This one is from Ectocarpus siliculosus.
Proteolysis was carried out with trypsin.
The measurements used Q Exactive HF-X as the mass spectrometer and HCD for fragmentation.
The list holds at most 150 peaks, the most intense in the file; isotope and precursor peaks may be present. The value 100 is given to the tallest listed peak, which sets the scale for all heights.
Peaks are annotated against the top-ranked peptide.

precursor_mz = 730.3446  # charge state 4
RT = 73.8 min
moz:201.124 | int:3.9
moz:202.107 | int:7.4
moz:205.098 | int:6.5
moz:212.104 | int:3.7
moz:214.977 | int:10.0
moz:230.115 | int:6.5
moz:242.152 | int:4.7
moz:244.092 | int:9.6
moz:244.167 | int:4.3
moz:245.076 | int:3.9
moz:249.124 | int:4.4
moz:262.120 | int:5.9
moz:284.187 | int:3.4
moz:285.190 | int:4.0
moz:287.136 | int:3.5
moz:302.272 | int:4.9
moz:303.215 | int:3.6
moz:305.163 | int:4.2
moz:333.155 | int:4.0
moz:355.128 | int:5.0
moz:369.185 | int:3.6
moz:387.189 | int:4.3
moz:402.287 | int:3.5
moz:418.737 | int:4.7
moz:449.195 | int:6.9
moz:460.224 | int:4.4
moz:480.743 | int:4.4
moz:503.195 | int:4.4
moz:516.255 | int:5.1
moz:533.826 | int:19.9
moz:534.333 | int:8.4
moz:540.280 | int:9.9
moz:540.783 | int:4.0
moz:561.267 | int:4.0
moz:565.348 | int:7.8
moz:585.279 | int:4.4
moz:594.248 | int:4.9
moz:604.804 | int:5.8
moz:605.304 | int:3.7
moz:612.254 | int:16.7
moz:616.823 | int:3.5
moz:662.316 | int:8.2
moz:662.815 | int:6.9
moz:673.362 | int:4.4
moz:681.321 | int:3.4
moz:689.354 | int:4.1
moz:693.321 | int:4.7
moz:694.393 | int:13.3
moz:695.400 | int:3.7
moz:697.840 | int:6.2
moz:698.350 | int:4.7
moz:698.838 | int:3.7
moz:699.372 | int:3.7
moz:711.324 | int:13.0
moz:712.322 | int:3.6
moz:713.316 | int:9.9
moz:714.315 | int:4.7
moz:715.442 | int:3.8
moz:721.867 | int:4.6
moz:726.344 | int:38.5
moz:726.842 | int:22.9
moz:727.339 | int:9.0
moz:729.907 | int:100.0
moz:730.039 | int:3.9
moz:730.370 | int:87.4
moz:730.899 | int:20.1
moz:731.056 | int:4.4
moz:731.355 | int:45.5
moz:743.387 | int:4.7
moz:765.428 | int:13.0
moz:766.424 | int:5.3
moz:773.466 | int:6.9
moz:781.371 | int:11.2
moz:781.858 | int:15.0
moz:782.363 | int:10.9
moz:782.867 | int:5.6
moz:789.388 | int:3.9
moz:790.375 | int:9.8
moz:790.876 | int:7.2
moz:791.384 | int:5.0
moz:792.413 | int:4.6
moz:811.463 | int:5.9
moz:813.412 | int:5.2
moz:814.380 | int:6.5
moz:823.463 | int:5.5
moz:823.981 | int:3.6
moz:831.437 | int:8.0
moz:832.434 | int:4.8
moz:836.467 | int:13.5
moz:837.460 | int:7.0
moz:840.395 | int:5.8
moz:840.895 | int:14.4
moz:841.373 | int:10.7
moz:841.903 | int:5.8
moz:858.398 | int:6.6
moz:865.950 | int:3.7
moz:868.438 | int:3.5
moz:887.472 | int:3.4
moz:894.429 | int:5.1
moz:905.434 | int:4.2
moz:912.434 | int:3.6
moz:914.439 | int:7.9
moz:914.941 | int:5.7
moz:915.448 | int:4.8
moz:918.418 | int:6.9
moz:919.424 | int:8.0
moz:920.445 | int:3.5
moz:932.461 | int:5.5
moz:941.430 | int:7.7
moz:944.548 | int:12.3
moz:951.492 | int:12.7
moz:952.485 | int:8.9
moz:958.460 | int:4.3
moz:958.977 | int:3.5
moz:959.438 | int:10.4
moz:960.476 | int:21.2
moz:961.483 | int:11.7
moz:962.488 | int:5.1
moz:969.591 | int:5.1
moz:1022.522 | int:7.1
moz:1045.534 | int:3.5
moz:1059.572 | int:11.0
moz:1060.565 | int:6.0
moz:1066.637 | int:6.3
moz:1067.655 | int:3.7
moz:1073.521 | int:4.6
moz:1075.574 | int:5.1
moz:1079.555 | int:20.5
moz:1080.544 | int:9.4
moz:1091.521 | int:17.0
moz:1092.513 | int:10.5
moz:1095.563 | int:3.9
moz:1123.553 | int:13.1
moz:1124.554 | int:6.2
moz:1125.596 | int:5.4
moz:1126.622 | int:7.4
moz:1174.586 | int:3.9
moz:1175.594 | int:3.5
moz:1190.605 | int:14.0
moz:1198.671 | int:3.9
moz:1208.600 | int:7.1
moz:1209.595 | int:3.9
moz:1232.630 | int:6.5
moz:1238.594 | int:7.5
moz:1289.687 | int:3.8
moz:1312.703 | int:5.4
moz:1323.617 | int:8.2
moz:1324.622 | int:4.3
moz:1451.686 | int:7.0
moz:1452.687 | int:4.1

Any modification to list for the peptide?
The answer is no.

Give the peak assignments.
303.215: y2
402.287: y3
565.348: y4
694.393: y5
765.428: y6
836.467: y7
418.737: y7^2
951.492: y8
1022.522: y9
1079.555: y10
540.280: y10^2
1208.600: y11
604.804: y11^2
1323.617: y12
662.316: y12^2
697.840: y13^2
1451.686: y14
726.344: y14^2
790.375: y15^2
840.895: y16^2
914.439: y17^2
905.434: y26^3
205.098: b2
262.120: b3
333.155: b4
561.267: b6
689.354: b7
831.437: b9
960.476: b10
480.743: b10^2
1091.521: b11
1238.594: b12
781.371: y15-H2O^2
781.858: y15-NH3^2
743.387: b8-NH3
1073.521: b11-H2O
789.388: b16-H2O^2
305.163: a4
212.104: internal TQ-H2O
230.115: internal TQ
242.152: internal GAL
244.092: internal GAD
245.076: internal DE
249.124: internal FT
287.136: internal TQG
540.783: y10^2 M+1
605.304: y11^2 M+1
662.815: y12^2 M+1
695.400: y5 M+1
726.842: y14^2 M+1
727.339: y14^2 M+2
782.363: y15-NH3^2 M+1
782.867: y15-NH3^2 M+2
790.876: y15^2 M+1
791.384: y15^2 M+2
832.434: b9 M+1
914.941: y17^2 M+1
915.448: y17^2 M+2
961.483: b10 M+1
962.488: b10 M+2
1209.595: y11 M+1
1324.622: y12 M+1
1452.687: y14 M+1

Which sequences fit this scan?
FGGALDKAAEMFTQGADEGADAAEYVKR
Chance of being right: 0.99
Alternative assignments: none found

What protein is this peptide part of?
ATP-citrate synthase (Esi_0175_0014, D7FN48), residues 936 to 963.

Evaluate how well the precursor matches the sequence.
By calculation the m/z is 730.3461, which means an error of -2.0 ppm.